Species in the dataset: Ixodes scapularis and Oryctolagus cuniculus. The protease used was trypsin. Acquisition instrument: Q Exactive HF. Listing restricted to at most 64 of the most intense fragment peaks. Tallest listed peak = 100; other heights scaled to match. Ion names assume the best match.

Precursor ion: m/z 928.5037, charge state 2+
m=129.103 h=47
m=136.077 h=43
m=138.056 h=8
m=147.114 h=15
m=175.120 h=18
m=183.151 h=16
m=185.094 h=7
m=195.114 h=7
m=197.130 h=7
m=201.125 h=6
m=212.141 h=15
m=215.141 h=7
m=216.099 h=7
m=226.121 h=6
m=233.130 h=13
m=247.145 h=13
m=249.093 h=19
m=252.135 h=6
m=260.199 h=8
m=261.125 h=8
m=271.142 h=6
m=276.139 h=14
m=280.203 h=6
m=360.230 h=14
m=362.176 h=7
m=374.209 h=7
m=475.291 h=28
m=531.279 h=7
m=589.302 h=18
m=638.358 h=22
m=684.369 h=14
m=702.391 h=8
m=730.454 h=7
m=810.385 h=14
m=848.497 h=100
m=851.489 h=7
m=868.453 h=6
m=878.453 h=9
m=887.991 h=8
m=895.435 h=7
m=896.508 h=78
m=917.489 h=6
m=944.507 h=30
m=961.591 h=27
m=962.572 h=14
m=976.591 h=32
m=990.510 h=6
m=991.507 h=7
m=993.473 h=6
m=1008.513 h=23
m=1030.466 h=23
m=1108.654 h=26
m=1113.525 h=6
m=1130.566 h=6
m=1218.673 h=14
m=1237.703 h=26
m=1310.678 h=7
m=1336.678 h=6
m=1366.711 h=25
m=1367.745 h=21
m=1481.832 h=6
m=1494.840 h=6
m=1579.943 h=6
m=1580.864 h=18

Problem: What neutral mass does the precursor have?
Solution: Evaluating 2 × (m/z − 1.00728) gives 1854.993 Da.

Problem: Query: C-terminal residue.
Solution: Lysine, written K.

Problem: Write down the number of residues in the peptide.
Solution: It contains 15 residues.

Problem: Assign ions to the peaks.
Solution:
- 129.103: y1-H2O
- 136.077: Y immonium
- 147.114: y1
- 212.141: b2-CH4SO
- 260.199: y2
- 276.139: b2
- 362.176: int M(+15.99)TL
- 374.209: int PIY
- 475.291: y4
- 589.302: int PIYSQ
- 638.358: y5
- 702.391: int PIYSQI
- 848.497: y7
- 895.435: b7
- 896.508: precursor-CH4SO 2+
- 961.591: y8
- 990.510: b8-H2O
- 991.507: b8-NH3
- 1008.513: b8
- 1108.654: y9
- 1218.673: b10
- 1237.703: y10
- 1366.711: y11
- 1580.864: y13

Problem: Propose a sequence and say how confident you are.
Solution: KM(+15.99)TLEEFLPIYSQIK
Posterior probability: 0.99

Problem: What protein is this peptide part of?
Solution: Putative myosin alkali light chain protein (A0A4D5RFL1, Ixodes scapularis), residues 61 to 75; the same sequence is also encoded elsewhere (other genes: 1).